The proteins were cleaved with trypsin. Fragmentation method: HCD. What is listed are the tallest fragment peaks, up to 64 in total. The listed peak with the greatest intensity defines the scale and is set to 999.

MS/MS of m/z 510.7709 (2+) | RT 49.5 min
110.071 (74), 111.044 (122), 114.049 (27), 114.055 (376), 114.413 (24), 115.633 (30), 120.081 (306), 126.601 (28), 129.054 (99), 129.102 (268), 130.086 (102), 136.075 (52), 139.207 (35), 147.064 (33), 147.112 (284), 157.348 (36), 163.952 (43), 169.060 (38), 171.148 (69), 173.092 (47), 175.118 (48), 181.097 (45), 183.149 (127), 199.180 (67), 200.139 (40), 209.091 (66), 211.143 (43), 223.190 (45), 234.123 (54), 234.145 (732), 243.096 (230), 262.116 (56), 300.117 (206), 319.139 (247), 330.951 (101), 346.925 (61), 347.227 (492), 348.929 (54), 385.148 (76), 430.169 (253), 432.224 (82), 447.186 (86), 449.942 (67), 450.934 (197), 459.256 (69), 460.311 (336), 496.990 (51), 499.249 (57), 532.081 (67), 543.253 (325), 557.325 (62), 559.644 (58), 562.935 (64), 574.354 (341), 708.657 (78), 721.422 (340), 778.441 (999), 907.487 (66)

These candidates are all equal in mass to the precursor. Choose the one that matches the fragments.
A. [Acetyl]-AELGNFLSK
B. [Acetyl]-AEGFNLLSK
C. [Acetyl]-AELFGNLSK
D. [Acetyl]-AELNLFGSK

Option B. Matched ions (b and y): 7 for A, 12 for B, 7 for C and 6 for D.

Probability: 0.99
Assigned peaks:
114.055: b1
120.081: Imm-F
129.102: y1-18
130.086: y1-17
147.112: y1
234.123: internal FN-28
234.145: y2
243.096: b2
262.116: internal FN
300.117: b3
319.139: internal GFN
347.227: y3
432.224: internal GFNL
447.186: b4
460.311: y4
557.325: y5-17
574.354: y5
721.422: y6
778.441: y7
907.487: y8